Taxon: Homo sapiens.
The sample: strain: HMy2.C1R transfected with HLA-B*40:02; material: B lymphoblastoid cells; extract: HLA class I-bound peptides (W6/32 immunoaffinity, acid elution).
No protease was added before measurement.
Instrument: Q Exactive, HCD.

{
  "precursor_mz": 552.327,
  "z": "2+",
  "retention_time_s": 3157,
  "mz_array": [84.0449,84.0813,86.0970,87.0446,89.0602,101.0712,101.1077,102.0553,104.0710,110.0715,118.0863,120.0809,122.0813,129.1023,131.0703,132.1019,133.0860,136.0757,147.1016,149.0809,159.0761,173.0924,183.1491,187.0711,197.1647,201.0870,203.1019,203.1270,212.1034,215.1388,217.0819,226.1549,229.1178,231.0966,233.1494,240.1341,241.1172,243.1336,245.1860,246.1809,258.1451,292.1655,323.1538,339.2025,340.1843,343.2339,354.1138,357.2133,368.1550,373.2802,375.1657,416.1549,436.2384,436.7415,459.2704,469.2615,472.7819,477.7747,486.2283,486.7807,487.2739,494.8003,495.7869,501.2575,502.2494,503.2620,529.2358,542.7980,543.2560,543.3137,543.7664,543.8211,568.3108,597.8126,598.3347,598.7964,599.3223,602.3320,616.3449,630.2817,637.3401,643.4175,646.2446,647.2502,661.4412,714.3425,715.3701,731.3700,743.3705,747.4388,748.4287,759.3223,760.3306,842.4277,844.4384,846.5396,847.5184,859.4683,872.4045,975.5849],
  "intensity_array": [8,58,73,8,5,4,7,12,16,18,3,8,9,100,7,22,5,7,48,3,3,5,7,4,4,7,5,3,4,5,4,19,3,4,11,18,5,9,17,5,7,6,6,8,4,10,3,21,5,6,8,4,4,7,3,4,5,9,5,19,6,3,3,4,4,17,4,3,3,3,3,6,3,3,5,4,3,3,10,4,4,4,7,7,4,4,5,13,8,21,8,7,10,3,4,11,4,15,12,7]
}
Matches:
  KEVPNYKLI | 0.99
Cleavages seen: 6 of 8
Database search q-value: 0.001
Source protein: Small ribosomal subunit protein eS25 (RPS25, P62851)
Protein positions: 60-68
Precursor neutral mass: 1102.639 Da
Matched peaks: immonium E-H2O 84.0449; immonium K-NH3 84.0813; immonium L/I 86.0970; a1+ 101.1077; immonium E 102.0553; y1+ 132.1019; immonium Y 136.0757; b2-H2O+ 240.1341; b2-NH3+ 241.1172; y2+ 245.1860; b2+ 258.1451; b3-H2O+ 339.2025; b3-NH3+ 340.1843; b3+ 357.2133; y3+ 373.2802; PNY internal 375.1657; b8-H2O++ 477.7747; b8++ 486.7807; PNYK internal 503.2620; b5+ 568.3108; PNYKL internal 616.3449; b6-NH3+ 714.3425; b6+ 731.3700; y6+ 747.4388; b7+ 859.4683